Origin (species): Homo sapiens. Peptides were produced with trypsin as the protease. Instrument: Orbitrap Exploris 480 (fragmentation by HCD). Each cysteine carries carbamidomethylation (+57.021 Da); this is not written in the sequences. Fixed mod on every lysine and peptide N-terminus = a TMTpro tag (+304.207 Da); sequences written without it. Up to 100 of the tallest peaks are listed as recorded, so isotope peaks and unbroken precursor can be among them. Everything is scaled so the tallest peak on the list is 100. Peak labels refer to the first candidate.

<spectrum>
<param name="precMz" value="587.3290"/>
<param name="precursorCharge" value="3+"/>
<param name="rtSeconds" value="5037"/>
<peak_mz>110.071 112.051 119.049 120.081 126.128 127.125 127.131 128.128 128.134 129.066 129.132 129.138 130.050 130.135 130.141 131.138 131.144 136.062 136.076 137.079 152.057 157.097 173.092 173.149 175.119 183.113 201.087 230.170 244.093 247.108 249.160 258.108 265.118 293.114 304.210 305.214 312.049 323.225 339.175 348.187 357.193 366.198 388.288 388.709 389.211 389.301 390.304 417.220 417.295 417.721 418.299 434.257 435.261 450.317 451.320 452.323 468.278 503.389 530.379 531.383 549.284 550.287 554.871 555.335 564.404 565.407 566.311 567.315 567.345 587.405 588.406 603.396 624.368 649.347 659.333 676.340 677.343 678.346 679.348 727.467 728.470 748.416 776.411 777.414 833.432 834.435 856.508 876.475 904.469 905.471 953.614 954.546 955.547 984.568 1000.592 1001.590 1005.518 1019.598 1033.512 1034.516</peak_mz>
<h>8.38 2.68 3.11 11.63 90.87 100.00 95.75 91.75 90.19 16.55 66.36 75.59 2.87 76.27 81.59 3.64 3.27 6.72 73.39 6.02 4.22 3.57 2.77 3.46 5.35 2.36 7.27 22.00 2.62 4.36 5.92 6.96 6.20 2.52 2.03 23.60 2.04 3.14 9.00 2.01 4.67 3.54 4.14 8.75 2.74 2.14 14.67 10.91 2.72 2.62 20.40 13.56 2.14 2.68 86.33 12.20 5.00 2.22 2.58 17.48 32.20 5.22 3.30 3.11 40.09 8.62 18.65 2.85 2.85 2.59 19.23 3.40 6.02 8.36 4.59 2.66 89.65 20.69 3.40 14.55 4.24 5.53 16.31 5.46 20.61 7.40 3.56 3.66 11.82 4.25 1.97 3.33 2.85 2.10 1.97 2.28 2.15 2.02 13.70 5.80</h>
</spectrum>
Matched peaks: 451.320 is y1 +K; 564.404 is y2 +L; 727.467 is y3 +Y; 856.508 is y4 +E; 984.568 is y6 +GA; 434.257 is b1 +E; 549.284 is b2 +D; 677.343 is b3 +Q; 776.411 is b4 +V; 833.432 is b5 +G; 904.469 is b6 +A; 1033.512 is b7 +E; 659.333 is b3-H2O; 649.347 is a3; 748.416 is a4; 876.475 is a6; 1005.518 is a7; 129.066 is int GA; 157.097 is int VG; 173.092 is int AE-CO; 201.087 is int AE; 244.093 is int DQ; 258.108 is int GAE; 265.118 is int EY-CO; 293.114 is int EY; 136.076 is imm Y; 305.214 is whole tag; 126.128 is reporter; 127.125 is reporter; 127.131 is reporter; 128.128 is reporter; 128.134 is reporter; 129.132 is reporter; 129.138 is reporter; 130.135 is reporter; 130.141 is reporter; 131.138 is reporter; 131.144 is reporter; 137.079 is imm Y 13C; 435.261 is b1 13C; 452.323 is y1 13C; 550.287 is b2 13C; 565.407 is y2 13C; 678.346 is b3 13C; 679.348 is b3 13C2; 728.470 is y3 13C; 777.414 is b4 13C; 834.435 is b5 13C; 905.471 is b6 13C; 1034.516 is b7 13C
Sequence: EDQVGAEYLK (0.99)
Monoisotopic mass: 1758.9649 Da; Precursor error: +0.1 ppm; Species: Homo sapiens; Neutral mass: 1758.965 Da; Order taken from the database: none